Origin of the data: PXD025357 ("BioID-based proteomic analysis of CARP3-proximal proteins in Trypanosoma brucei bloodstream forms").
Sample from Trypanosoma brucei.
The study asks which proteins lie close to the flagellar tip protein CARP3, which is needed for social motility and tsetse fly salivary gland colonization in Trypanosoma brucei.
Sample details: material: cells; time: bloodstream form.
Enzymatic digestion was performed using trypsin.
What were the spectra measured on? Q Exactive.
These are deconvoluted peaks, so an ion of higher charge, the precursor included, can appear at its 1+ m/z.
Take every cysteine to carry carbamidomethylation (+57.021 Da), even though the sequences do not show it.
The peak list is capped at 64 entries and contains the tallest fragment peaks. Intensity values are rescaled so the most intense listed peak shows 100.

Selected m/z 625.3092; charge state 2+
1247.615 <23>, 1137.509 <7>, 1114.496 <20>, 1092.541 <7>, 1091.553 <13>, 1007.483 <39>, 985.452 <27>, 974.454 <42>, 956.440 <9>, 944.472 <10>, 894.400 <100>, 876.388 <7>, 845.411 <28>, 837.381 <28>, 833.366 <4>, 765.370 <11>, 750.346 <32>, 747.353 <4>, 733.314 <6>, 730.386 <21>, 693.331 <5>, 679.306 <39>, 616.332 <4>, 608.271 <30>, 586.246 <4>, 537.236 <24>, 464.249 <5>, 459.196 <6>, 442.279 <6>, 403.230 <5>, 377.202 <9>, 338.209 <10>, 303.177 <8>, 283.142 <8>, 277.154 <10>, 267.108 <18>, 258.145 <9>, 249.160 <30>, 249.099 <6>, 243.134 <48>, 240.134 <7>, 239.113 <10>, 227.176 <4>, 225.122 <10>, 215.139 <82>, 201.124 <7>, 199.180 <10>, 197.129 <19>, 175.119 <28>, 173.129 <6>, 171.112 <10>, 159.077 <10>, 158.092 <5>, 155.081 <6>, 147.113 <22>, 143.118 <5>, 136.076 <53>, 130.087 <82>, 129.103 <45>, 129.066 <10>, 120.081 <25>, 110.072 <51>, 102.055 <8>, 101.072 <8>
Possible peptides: {"ELLGSAAACTEK": 0.99}
Modifications: only the fixed ones; Molecular formula: C51H88N14O20S; Intensity explained: 57%; Bonds covered: 10 of 11
What each peak is: {"y1+ +K": 147.113, "y3+ +TE": 377.202, "y4+ +C": 537.236, "y5+ +A": 608.271, "y6+ +A": 679.306, "y7+ +A": 750.346, "y8+ +S": 837.381, "y9+ +G": 894.400, "y10+ +L": 1007.483, "b2+ +EL": 243.134, "b10+": 974.454, "y1-H2O+": 129.103, "y1-NH3+": 130.087, "y2-H2O+": 258.145, "y7-NH3+": 733.314, "y9-H2O+": 876.388, "b2-H2O+": 225.122, "b3-H2O+": 338.209, "a1+": 102.055, "a2+": 215.139, "internal LG-CO": 143.118, "internal SA": 159.077, "internal LG": 171.112, "internal LL-CO": 199.180, "internal LL": 227.176}